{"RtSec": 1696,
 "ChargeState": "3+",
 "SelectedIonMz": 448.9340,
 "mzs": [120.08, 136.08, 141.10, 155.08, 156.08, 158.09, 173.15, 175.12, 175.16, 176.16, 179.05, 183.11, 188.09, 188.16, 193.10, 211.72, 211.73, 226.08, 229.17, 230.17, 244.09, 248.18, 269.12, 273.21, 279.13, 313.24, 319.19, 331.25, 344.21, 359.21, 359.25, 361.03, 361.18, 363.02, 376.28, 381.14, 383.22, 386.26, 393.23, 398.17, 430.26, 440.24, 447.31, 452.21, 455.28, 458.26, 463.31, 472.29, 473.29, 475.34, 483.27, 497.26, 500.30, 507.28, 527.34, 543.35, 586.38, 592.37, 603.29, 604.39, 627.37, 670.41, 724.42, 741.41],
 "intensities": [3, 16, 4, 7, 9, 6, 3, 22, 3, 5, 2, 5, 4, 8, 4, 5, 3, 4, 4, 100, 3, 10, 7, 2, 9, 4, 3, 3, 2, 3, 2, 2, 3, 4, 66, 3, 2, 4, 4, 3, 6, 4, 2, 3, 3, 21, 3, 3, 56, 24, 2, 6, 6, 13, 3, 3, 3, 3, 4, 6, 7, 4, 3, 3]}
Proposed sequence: K[+229.1629]DPGNEVK[+229.1629]
Conf.: 80%
Competing matches: [+229.1629]-KDPGNEVK[+229.1629], 5%
Localization is not certain.
Precursor neutral mass: 1343.780 Da
Marked peaks (top candidate):
y1 +K[+229.1629]: 376.28
y2 +V: 475.34
y3 +E: 604.39
b2 +K[+229.1629]D: 473.29
b4 +PG: 627.37
b5 +N: 741.41
y1-NH3: 359.25
y3-H2O: 586.38
b2-H2O: 455.28
int. PGN: 269.12
int. PGNE: 398.17
cleaved tag: 230.17

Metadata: The sample was obtained from Mus musculus. The sample: material: liver. Digest: trypsin. MS instrument: Q Exactive HF.